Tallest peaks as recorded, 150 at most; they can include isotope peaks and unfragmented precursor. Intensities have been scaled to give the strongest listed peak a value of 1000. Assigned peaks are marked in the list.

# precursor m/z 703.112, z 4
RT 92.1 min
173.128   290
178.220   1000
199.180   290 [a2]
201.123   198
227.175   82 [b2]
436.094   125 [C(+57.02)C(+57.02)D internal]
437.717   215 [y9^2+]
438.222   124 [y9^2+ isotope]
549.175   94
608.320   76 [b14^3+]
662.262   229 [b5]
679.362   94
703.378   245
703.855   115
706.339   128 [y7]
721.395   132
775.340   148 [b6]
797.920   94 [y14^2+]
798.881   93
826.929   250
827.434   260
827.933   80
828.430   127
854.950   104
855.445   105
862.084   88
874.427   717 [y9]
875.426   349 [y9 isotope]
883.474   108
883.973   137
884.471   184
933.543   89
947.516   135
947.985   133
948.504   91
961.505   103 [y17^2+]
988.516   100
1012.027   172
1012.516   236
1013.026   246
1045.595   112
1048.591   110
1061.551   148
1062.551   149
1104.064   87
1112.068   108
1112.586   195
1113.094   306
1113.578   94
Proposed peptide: LIC(+57.02)C(+57.02)DILDVLDK(+114.04)HLIPAANTGESK (90%)
Modifications: carbamidomethylation on C3, carbamidomethylation on C4 and a diglycine remnant of ubiquitin on K12 | Calculated mass: 2808.4150 Da | Explained intensity: 30% | Cleavages seen: 8 of 23 | Protein: 14-3-3 protein epsilon (YWHAE, P62258) | Organism: Homo sapiens | Order not shown by the fragments: C3-D5, D8-L10, D11-L14, P16-A17, A18-K24

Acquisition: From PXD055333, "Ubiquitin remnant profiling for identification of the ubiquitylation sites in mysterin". In terms of species, the sample is from Homo sapiens. Proteolysis: trypsin. Acquisition: HCD on Orbitrap Fusion Lumos.